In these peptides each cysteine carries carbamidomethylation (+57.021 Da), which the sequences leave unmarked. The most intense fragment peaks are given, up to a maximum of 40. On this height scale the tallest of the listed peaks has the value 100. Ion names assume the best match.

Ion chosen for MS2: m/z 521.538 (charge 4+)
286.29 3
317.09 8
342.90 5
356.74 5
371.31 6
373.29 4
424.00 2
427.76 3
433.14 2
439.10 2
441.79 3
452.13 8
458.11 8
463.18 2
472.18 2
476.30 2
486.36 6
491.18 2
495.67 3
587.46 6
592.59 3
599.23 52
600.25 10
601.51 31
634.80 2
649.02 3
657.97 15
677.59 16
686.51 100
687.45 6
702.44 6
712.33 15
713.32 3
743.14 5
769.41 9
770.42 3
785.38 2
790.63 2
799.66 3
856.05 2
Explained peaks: y3 +ILK (373.29); y4 +L (486.36); y5 +T (587.46); y6 +D (702.44); y10++ (601.51); y11++ +I (657.97); y12++ +G (686.51); y13++ +L (743.14); b3 +KCY (452.13); b4 +F (599.23); b5 +L (712.33); b6 +G (769.41); b7++ +I (441.79); b10++ +DRD (634.80); b14++ (856.05); y12-H2O++ (677.59); b4 iso1 (600.25); b5 iso1 (713.32); b6 iso1 (770.42)
Sequence: KCYFLGIDRDIDTLILK
Confidence in the match: confident, 99%
Mods: only the fixed ones
Formula: C95H155N23O27S
Explained intensity: 80%
Cleavages seen: 10 of 16
Precursor neutral mass: 2082.123 Da

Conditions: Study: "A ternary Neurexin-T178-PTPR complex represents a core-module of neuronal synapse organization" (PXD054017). Species listed for the study: Mus musculus and Rattus norvegicus. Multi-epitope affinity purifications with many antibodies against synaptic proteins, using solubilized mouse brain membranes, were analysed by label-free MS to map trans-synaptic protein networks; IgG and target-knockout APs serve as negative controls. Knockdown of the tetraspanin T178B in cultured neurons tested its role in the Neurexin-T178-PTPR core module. The peptides result from digestion with trypsin. Low-resolution MS/MS; allow 0.5 m/z on fragment masses.